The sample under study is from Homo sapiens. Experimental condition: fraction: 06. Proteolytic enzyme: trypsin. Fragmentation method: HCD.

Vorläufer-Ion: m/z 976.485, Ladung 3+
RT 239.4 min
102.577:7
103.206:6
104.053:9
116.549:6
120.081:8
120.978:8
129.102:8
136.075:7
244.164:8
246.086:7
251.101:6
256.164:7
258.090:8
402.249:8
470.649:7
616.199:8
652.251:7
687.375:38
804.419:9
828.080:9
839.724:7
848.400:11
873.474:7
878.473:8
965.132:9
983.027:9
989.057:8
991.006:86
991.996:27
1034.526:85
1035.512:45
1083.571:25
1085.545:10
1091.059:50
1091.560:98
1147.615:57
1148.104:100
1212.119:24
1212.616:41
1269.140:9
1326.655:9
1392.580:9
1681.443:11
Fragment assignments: 104.053 M immonium; 120.081 F immonium; 258.090 b3-H2O; 402.249 y4; 616.199 b6-NH3; 687.375 y7; 804.419 y16++; 991.006 y19++; 1034.526 y20++; 1083.571 y11; 1091.059 y21++; 1091.560 y21++ isotope; 1147.615 y22++; 1212.119 y23++; 1212.616 y23++ isotope; 1269.140 y24++
Putative peptide: GSMNNELLSPEFGPVRDPLADGVEGLGR via the M+1 peak
Match probability: 90%
Mods: none
Calculated monoisotopic mass: 2925.4291 Da
Share of listed intensity explained: 61%
Backbone bonds with an ion: 10 of 27
Protein: Membrane-associated phosphatidylinositol transfer protein 1 (PITPNM1, O00562)
Location: 592-619
Species: Homo sapiens
Precursor neutral mass: 2926.433 Da (M+1 peak)